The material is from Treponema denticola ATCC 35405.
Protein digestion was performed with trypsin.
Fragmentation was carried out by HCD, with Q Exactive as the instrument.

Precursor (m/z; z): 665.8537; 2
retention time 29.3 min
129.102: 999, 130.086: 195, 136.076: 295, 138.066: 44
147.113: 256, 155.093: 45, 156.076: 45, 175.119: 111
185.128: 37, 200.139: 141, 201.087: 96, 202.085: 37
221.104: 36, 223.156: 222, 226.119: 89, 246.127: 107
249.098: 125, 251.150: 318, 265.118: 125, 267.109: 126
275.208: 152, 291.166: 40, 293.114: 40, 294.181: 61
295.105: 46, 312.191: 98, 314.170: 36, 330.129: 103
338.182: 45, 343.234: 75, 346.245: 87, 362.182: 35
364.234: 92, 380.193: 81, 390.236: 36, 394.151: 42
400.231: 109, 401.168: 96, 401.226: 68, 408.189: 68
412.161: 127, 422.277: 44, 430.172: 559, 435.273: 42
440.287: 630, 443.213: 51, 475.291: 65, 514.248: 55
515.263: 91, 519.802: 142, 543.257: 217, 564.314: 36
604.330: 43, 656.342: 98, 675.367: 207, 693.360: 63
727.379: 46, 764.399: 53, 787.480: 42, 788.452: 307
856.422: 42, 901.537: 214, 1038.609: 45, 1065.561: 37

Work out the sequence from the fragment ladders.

For precursor m/z 665.8537 and charge 2+: neutral mass 1329.693 Da.

The y ladder begins at 19.018 (water plus a proton) and is read from the C-terminus:
y1 147.113: +128.095 = K
y2 275.208: +128.095 = K
y3 346.245: +71.037 = A
y4 475.291: +129.046 = E
y5 604.330: +129.039 = E
y6 675.367: +71.037 = A
y7 788.452: +113.085 = L/I
y8 901.537: +113.085 = L/I
From: last y ion; to: whole peptide (MH+); difference: 429.16 = a gap, left open

b series, read from the N-terminus, beginning at a proton (1.007):
b2 293.114: +292.107 = possibly E + Y
b3 430.172: +137.058 = H
b4 543.257: +113.085 = L/I
b5 656.342: +113.085 = L/I
b6 727.379: +71.037 = A
b7 856.422: +129.043 = E

These steps get as far as [292.107 Da]HLLAEEAKK, leaving the gaps open. L stands for leucine or isoleucine, which have the same mass.

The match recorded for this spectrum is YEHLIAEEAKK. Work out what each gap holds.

YE weighs 292.106, for the gap of 292.107.
Peptide mass: 1329.693 Da (calculated).

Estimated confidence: 0.99
Identified fragments:
mz,ion
129.102,y1-H2O
430.172,b3
251.150,HL internal
788.452,y7
136.076,Imm-Y
147.113,y1
223.156,HL-CO internal
543.257,b4
901.537,y8
675.367,y6
130.086,y1-NH3
275.208,y2
519.802,y9 2+
200.139,AK internal
412.161,b3-H2O
267.109,EH internal
265.118,a2
249.098,EH-H2O internal
330.129,AEE internal
656.342,b5
401.168,AEEA internal
201.087,AE internal
364.234,HLI internal
515.263,a4
346.245,y3
380.193,EHL internal
475.291,y4
443.213,IAEE internal
727.379,b6
604.330,y5
856.422,b7
435.273,HLIA internal
293.114,b2
185.128,IA internal
314.170,IAE internal
362.182,EHL-H2O internal